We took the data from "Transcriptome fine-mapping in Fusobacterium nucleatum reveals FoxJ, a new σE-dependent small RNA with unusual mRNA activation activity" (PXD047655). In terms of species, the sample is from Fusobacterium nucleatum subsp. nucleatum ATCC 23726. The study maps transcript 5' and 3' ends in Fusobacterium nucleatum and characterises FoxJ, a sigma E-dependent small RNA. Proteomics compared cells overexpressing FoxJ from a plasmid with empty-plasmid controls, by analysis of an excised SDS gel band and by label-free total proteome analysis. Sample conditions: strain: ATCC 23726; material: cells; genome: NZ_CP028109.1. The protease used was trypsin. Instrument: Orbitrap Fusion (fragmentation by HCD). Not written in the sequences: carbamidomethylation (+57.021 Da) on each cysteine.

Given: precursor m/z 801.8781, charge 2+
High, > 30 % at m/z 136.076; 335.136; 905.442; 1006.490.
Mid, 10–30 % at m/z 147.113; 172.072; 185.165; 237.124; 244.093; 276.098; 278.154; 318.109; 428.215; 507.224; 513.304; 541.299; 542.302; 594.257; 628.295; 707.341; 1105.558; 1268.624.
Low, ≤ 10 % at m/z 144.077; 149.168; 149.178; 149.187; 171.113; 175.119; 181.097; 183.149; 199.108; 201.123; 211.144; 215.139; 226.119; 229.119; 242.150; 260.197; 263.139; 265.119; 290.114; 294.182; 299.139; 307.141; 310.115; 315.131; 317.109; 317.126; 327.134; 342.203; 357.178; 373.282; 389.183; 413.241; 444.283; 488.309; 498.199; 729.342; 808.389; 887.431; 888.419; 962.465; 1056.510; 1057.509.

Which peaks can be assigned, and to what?
y1 147.113 | y2 278.154 | y4 507.224 | y5 594.257 | y6 707.341 | y7 808.389 | y8 905.442 | y9 1006.490 | y10 1105.558 | y11 1268.624 | b2 172.072 | b3 335.136 | b4 498.199 | y8-H2O 887.431 | y8-NH3 888.419 | b3-H2O 317.126 | b3-NH3 318.109 | a2 144.077 | a3 307.141 | internal TP-CO 171.113 | internal TP-H2O 181.097 | internal TP 199.108 | internal VT 201.123 | internal TL 215.139 | internal YV 263.139 | internal YY-CO 299.139 | internal SND 317.109 | internal YY 327.134 | internal TPTL 413.241 | internal PTLSND 628.295 | imm Y 136.076

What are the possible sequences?
NGYYVTPTLSNDMK [0.99]

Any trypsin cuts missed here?
No missed sites.

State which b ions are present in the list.
b2, b3 and b4.

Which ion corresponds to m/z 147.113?
m/z 147.113 represents y1, namely the last residue (K), charge 1+.

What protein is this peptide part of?
Glutathione hydrolase proenzyme (ggt, D5REI2), residues 189 to 202.